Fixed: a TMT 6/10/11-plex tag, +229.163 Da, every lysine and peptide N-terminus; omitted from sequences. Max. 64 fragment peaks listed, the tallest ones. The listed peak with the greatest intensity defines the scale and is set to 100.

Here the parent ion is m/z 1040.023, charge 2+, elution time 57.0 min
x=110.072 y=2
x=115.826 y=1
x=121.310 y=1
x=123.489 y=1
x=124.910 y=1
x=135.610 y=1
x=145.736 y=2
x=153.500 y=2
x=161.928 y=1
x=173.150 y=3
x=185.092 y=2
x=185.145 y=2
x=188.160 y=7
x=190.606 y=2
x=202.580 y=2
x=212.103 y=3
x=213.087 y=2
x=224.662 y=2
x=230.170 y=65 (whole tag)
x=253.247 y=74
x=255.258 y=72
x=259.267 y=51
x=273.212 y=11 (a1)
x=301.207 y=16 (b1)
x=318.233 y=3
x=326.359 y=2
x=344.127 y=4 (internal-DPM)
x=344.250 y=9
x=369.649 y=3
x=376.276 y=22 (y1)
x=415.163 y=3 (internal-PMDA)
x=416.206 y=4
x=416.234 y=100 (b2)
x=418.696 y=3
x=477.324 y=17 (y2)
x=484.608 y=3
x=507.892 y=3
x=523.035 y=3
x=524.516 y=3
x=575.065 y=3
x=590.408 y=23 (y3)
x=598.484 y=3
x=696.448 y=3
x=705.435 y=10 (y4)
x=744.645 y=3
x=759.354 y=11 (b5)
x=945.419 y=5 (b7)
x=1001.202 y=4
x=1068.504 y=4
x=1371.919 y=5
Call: ADPMDADSNIDDITK (high)
Calculated mass: 2078.0243 Da; Intensity explained: 50%; Backbone bonds with an ion: 8 of 14; Protein: MBD domain-containing protein (KIW84_077030, A0A9D5A341); Species: Pisum sativum; Observed mass: 2078.031 Da

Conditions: Species: Lathyrus oleraceus subsp. oleraceus. Recorded for this sample: material: seed protein isolate. The sample was digested using trypsin. Acquired on Q Exactive.